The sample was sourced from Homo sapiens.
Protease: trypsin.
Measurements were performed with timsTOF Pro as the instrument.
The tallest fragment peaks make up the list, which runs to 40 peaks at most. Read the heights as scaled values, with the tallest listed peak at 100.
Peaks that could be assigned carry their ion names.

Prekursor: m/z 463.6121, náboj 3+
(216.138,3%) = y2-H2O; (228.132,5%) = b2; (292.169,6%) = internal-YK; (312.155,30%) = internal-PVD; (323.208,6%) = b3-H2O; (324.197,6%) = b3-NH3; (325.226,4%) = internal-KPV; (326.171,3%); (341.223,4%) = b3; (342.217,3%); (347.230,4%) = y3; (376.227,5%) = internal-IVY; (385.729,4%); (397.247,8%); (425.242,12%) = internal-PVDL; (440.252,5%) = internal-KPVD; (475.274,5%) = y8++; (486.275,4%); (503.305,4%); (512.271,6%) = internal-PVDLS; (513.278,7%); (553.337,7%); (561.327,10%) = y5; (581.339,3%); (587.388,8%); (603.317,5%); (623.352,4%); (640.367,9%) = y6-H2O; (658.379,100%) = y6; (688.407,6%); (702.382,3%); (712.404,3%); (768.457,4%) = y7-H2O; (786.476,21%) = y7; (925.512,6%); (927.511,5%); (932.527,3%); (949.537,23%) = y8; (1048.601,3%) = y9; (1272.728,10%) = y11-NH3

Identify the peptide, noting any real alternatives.
VQIVYKPVDLSK 99%

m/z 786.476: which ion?
The peak at m/z 786.476 is assigned to y7, which represents the last 7 residues (KPVDLSK), charge 1+.

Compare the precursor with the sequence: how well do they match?
The calculated value is m/z 463.6098, and the resulting error is +5.0 ppm.

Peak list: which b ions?
b2 and b3.

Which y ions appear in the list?
y3, y5, y6, y7, y8 and y9.